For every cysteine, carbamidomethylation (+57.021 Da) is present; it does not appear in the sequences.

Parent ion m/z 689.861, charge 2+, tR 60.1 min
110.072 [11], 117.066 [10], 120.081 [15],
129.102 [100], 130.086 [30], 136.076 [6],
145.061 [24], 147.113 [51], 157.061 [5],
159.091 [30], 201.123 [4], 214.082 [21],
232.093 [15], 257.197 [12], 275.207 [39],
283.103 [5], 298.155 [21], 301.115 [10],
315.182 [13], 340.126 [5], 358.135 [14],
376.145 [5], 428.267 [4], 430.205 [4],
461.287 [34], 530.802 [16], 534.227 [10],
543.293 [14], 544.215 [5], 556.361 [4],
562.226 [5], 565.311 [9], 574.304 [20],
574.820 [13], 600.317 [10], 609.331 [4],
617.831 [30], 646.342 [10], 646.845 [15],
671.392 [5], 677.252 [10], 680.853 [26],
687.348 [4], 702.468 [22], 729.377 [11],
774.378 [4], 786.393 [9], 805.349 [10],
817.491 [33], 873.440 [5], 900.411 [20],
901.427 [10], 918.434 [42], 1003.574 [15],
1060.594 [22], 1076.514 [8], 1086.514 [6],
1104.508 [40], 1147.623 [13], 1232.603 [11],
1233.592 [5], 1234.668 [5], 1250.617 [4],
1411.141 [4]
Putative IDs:
1. SGSSGWDKLWKK, almost certain
Molecular formula: C63H95N17O18
Monoisotopic mass: 1377.7041 Da
Explained intensity: 81%
Bond coverage: 11 of 11
Source protein: Histamine N-methyltransferase (HNMT, P50135)
Residues the ladder does not order: none
Peak annotations: 147.113: y1; 275.207: y2; 461.287: y3; 702.468: y5; 817.491: y6; 1003.574: y7; 1060.594: y8; 530.802: y8^2; 1147.623: y9; 1234.668: y10; 617.831: y10^2; 646.342: y11^2; 145.061: b2; 232.093: b3; 376.145: b5; 562.226: b6; 677.252: b7; 805.349: b8; 918.434: b9; 1104.508: b10; 1232.603: b11; 129.102: y1-18; 130.086: y1-17; 257.197: y2-18; 556.361: y4-18; 565.311: y9-18^2; 214.082: b3-18; 301.115: b4-18; 358.135: b5-18; 544.215: b6-18; 900.411: b9-18; 117.066: a2; 534.227: a6; 1076.514: a10; 680.853: precursor-18^2; 315.182: internal-WK; 428.267: internal-KLW; 430.205: internal-WDK; 543.293: internal-WDKL; 159.091: imm. W; 646.845: y11^2+i

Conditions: Species: Homo sapiens. Method used for fragmentation: HCD.